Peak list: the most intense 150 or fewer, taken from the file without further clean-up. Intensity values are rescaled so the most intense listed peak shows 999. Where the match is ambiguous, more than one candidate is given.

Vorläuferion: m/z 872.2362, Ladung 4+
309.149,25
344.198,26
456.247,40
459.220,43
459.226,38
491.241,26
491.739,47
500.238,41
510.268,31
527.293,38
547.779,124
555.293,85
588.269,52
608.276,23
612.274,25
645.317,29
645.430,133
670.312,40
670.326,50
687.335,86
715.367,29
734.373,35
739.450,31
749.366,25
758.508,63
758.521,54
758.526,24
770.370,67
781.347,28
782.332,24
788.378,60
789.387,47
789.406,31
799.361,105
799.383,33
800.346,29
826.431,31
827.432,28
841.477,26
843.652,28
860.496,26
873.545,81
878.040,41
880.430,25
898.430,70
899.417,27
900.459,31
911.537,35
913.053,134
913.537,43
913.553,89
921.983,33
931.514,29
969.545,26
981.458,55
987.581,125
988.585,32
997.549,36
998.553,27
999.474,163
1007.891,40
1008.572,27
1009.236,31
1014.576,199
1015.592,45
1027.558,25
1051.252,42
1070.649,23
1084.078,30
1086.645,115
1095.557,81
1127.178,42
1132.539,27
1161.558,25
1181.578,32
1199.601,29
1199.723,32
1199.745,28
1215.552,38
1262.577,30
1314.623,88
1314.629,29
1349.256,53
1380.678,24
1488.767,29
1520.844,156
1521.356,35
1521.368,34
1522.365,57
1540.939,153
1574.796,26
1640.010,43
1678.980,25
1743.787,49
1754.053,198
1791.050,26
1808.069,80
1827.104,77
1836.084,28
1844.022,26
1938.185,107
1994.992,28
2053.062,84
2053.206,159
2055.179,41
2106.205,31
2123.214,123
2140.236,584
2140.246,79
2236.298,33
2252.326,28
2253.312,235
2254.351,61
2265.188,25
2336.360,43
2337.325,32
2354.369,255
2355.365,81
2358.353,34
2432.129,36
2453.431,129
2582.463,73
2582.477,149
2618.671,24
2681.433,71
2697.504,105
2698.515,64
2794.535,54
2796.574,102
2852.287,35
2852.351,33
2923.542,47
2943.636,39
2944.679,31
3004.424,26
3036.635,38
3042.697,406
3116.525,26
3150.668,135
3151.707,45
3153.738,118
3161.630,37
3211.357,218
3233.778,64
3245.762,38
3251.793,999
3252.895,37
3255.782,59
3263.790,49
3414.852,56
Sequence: AYPNPFVDEVTISDIANVNKVLVNDISGKLIK, secure
Modified residues: none
Theoretical neutral mass: 3484.8817 Da
Explained intensity: 49%
Bond coverage: 22 of 31
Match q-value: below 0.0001
Source protein: T9SS C-terminal target domain-containing protein (D1632_13485, A0A3M7L789)
Neutral mass: 3484.916 Da
Identified fragments: 344.198 (int(PFV)) | 459.226 (int(PFVD)) | 555.293 (int(PNPFV)) | 588.269 (int(PFVDE)) | 645.430 (y6) | 687.335 (int(PFVDEV)) | 758.508 (y7) | 913.053 (y17^2+) | 913.553 (y17^2+ M+1) | 987.581 (y9) | 988.585 (y9 M+1) | 1086.645 (y10) | 1132.539 (b10) | 1199.745 (y11) | 1349.256 (y25^2+) | 1520.844 (y28^2+) | 1521.356 (y28^2+ M+1) | 1540.939 (y14) | 1640.010 (y15) | 1754.053 (y16) | 1808.069 (y17-NH3) | 1938.185 (y18) | 2053.206 (y19) | 2123.214 (y20-NH3) | 2140.236 (y20) | 2236.298 (y21-NH3) | 2253.312 (y21) | 2336.360 (y22-H2O) | 2337.325 (y22-NH3) | 2354.369 (y22) | 2355.365 (y22 M+1) | 2453.431 (y23) | 2582.477 (y24) | 2697.504 (y25) | 2698.515 (y25 M+1) | 2796.574 (y26) | 2943.636 (y27) | 3233.778 (y30-H2O) | 3251.793 (y30) | 3414.852 (y31)

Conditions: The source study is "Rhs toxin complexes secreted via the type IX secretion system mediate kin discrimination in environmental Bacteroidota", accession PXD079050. Species: Chryseobacterium nematophagum. Protease used: trypsin. Data were collected on timsTOF HT.